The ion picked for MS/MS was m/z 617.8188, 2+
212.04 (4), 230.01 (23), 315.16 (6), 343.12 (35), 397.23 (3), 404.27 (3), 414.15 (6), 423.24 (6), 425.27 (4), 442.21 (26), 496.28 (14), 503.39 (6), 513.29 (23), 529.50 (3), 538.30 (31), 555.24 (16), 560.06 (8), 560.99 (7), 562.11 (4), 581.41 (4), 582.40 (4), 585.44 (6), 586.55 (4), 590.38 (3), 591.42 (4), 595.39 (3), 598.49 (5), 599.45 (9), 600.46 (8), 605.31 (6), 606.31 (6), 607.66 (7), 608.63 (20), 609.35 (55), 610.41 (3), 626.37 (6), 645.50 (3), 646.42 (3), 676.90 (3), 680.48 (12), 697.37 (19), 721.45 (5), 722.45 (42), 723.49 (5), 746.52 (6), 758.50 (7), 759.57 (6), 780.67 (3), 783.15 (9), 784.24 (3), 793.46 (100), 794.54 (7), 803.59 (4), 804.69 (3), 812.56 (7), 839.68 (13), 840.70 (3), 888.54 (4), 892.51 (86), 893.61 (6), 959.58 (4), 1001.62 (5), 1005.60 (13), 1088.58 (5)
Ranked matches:
- DNIVAIADFEK	99%
Mods: none; Molecular formula: C55H87N13O19; Theoretical neutral mass: 1233.6241 Da; Matched intensity: 74%; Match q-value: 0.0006; From protein: YbbR domain-containing protein (SAMN02745229_02048, A0A1M5Z917); Protein's organism: Butyrivibrio fibrisolvens; Residues whose order the peaks leave open: D1-N2
Peak annotations: 793.46 [y7], 892.51 [y8], 609.35 [y5], 722.45 [y6], 343.12 [b3], 538.30 [y4], 442.21 [b4], 230.01 [b2], 513.29 [b5], 608.63 [prec-H2O++], 697.37 [b7], 496.28 [b5-NH3], 1005.60 [y9], 680.48 [b7-NH3], 812.56 [b8], 893.61 [y8 iso1], 315.16 [a3], 503.39 [y9++], 423.24 [y3], 626.37 [b6], 1088.58 [b10], 723.49 [y6 iso1], 212.04 [b2-H2O], 959.58 [b9], 425.27 [b4-NH3], 610.41 [y5 iso1], 397.23 [y7++]

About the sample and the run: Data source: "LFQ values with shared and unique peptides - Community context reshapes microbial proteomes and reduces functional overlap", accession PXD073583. Recorded for this sample: medium: YCFA medium. Proteins were cut into peptides with trypsin. Fragmentation was done with CID. Expect fragment mass errors of up to 0.5 m/z.